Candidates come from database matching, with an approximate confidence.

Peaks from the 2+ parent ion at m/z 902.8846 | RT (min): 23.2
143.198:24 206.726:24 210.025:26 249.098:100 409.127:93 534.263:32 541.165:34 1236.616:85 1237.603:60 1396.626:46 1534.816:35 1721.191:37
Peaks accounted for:
mz,ion
1236.616,y11
1396.626,y12
249.098,b2
409.127,b3
ID: (pyro)-QHC(cam)C(cam)PAGYTC(cam)NVKAR
Est. probability: 60%
Also possible: something else 40%
Neutral mass: 1803.755 Da

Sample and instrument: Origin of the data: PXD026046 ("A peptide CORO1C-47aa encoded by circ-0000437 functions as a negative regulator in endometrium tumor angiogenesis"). Organism of origin: Homo sapiens. Experimental condition: strain: HEC-1-B; material: cells; treatment: IgG control immunoprecipitation. Protease: trypsin. Fragmentation: HCD; instrument: LTQ Orbitrap Elite.